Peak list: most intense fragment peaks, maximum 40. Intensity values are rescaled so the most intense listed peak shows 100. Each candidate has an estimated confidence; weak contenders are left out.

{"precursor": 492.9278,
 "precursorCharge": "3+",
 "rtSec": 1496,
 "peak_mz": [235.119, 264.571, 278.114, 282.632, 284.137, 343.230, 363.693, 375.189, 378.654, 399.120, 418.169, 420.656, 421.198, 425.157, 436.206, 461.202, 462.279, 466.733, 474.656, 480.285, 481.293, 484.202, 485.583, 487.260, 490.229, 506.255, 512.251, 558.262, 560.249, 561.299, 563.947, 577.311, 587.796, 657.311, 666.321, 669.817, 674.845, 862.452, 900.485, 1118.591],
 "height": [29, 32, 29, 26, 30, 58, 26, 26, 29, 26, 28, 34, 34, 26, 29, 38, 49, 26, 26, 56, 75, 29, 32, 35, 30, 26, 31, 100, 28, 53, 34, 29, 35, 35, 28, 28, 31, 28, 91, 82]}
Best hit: KTEFAPWHHPVK (confidence 0.99)
Modified residues: none
Monoisotopic mass: 1475.7674 Da
Precursor error: -3.9 ppm
Explained intensity: 37%
Backbone bonds with an ion: 6 of 11
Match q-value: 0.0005
Protein: Uncharacterized protein (CCNA_01084, A0A0H3C8L3)
Taxon: Caulobacter vibrioides
Assigned peaks: 343.230 is y3; 421.198 is internal-PWH; 461.202 is internal-WHH; 462.279 is y4-H2O; 480.285 is y4; 487.260 is p-NH3+++; 506.255 is b4; 657.311 is b6-NH3; 666.321 is y11-NH3++; 674.845 is y11++; 900.485 is y7; 1118.591 is y9

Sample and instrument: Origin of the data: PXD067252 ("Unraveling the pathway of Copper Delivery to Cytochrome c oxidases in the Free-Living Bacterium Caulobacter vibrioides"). Origin (species): Caulobacter vibrioides NA1000. Sample conditions: strain: NA1000; material: whole cells. enzyme=trypsin. Instrument used: timsTOF Pro.